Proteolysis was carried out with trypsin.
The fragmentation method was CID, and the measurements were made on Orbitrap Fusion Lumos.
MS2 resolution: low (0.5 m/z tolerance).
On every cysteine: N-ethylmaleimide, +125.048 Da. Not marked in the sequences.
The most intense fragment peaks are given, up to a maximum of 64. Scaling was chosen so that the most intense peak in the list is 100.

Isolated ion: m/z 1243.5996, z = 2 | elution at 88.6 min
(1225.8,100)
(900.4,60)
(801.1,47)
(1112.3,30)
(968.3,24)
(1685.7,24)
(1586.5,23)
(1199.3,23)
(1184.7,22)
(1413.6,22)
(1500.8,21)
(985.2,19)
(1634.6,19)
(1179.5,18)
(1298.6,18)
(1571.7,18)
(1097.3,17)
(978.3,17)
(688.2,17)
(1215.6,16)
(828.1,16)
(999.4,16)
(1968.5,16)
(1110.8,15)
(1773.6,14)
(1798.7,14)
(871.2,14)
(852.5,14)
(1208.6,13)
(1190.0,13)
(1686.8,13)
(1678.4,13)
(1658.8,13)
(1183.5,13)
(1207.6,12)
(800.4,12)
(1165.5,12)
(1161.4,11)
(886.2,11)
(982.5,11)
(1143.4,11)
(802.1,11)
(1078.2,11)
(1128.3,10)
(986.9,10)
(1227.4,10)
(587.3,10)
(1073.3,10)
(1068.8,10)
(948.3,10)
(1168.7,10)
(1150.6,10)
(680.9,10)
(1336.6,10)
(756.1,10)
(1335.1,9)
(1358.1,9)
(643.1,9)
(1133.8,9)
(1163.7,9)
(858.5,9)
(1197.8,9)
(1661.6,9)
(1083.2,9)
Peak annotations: y6+ (587.3), y7+ (688.2), y8+ (801.1), y9+ (900.4), y10+ (999.4), y11+ (1112.3), y12+ (1227.4), y13+ (1298.6), y14+ (1413.6), y15+ (1500.8), y16+ (1571.7), y18+ (1773.6), b7+ (800.4), b10+ (1073.3), b15+ (1586.5), b16+ (1685.7), b17+ (1798.7), y10-NH3+ (982.5), b9-H2O+ (968.3), y8+ 13C (802.1)
Putative IDs: {"IYSADYSDASDADLVVLTSGAPQK": "very strong"}
Modifications: none; Molecular formula: C108H168N26O41; Precursor mass error: -0.6 ppm; Share of listed intensity explained: 39%; Bonds covered: 13 of 23; Residues whose order the peaks leave open: I1-Y6, S19-K24